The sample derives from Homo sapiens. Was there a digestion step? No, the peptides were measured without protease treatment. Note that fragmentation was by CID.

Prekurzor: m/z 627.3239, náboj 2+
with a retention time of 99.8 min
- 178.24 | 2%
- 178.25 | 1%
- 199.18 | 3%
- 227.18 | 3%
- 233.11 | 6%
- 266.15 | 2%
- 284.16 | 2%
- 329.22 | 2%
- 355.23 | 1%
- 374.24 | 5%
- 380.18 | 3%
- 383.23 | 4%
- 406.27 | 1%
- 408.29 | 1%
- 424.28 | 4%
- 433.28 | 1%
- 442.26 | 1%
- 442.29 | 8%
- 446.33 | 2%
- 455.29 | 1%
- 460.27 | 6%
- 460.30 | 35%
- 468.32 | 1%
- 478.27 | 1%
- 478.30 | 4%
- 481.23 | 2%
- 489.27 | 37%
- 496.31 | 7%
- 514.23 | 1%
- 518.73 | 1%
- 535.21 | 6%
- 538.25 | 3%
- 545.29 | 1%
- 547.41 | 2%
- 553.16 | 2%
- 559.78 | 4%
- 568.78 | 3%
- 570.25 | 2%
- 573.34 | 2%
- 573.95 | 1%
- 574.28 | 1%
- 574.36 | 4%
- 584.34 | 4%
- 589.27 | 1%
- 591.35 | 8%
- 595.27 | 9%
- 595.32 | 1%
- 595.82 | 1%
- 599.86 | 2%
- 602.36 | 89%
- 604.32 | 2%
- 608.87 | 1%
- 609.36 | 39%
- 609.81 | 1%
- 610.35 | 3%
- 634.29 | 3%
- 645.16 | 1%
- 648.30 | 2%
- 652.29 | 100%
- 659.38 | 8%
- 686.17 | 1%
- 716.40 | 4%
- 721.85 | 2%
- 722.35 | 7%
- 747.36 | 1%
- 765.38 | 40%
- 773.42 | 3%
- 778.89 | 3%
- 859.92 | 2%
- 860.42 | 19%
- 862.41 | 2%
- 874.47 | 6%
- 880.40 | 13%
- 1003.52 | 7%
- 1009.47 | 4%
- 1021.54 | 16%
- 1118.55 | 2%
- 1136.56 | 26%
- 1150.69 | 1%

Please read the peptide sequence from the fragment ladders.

The precursor appears at m/z 627.3239 with charge 2+; its neutral mass is 1252.633 Da.

Take water plus a proton (19.018) as the start and read the y series from the C-terminus:
y2 233.11: +214.09 = maybe D + V; order not shown
y3 380.18: +147.07 = F
y4 481.23: +101.05 = T
y5 538.25: +57.02 = G
y6 595.27: +57.02 = G
y7 652.29: +57.02 = G
y8 765.38: +113.09 = L/I
y9 880.40: +115.02 = D
Step from the final y ion to the whole peptide (MH+): 373.24 = a gap, not read here

b ladder as read from the N-terminus, with a proton (1.007) as the base:
b2 227.18: +226.17 = perhaps L/I + L/I
b3 374.24: +147.06 = F
b4 489.27: +115.03 = D
b5 602.36: +113.09 = L/I
b6 659.38: +57.02 = G
b7 716.40: +57.02 = G
b8 773.42: +57.02 = G
b9 874.47: +101.05 = T
b10 1021.54: +147.07 = F
b11 1136.56: +115.02 = D
Last b ion to MH+ minus water: 99.07 = V

That gives [gap 226.17]FDLGGGTFDV; these steps do not settle the rest. Each L may be isoleucine.

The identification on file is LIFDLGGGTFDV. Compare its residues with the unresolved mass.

- LI: calculated 226.168, observed 226.17
The whole peptide comes to 1252.634 Da, against 1252.633 measured.

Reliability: firm
Interpreted peaks: y7 (652.29), b5 (602.36), y8 (765.38), b4 (489.27), b11 (1136.56), b10 (1021.54), y9 (880.40), y6 (595.27), b6 (659.38), b10-H2O (1003.52), y2 (233.11), b9 (874.47), b3 (374.24), b7 (716.40), a5 (574.36), y10-H2O (1009.47), b5-H2O (584.34), y5 (538.25), b2 (227.18), y3 (380.18), y7-H2O (634.29), b8 (773.42), a2 (199.18), b11-H2O (1118.55), y4 (481.23), y8-H2O (747.36)